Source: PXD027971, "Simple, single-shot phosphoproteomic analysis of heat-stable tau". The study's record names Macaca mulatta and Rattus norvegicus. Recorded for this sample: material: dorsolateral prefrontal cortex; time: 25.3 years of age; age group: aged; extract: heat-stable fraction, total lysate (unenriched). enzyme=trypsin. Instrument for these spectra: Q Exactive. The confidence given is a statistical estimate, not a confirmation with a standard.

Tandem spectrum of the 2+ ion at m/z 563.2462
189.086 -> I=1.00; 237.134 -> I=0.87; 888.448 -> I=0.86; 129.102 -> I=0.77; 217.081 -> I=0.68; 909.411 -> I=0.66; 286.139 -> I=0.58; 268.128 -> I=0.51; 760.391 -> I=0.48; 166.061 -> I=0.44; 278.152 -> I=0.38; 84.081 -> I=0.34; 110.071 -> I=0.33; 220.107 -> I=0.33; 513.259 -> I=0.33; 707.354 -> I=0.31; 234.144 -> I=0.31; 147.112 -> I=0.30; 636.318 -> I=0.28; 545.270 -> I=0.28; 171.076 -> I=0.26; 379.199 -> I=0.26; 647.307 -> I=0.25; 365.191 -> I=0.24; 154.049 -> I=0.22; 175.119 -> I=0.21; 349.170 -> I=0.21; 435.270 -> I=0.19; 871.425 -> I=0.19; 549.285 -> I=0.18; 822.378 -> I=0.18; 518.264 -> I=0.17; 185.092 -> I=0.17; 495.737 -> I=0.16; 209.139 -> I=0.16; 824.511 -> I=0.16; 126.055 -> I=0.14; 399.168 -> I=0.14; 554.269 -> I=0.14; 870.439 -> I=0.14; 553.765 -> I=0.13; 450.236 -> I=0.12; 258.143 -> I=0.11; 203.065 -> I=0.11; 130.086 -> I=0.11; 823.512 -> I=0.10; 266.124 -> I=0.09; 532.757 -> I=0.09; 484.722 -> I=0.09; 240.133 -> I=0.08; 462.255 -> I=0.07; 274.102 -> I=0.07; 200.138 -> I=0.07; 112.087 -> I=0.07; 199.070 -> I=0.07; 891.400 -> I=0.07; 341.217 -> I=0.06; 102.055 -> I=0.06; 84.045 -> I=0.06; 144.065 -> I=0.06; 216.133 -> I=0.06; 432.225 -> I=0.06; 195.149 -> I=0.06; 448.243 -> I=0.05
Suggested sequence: SESDASSLDSK
P(correct): 99%
Modified residues: none | Theoretical neutral mass: 1124.4833 Da | Cleavages seen: 9 of 10 | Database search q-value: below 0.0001 | Precursor neutral mass: 1124.478 Da | Order taken from the database: S1-E2
Peak annotations: 84.045 imm. E-H2O | 84.081 imm. K-NH3 | 102.055 imm. E | 129.102 y1-H2O | 130.086 y1-NH3 | 147.112 y1 | 189.086 a2 | 199.070 b2-H2O | 216.133 y2-H2O | 217.081 b2 | 234.144 y2 | 274.102 int. SDA | 349.170 y3 | 462.255 y4 | 549.285 y5 | 636.318 y6 | 707.354 y7 | 822.378 y8 | 891.400 y9-H2O | 909.411 y9
Probably co-isolated: VHQLETQNR, charge 2, m/z 562.79; its peaks: 175.119 y1 | 237.134 b2 | 365.191 b3 | 518.264 y4 | 647.307 y5 | 760.391 y6 | 888.448 y7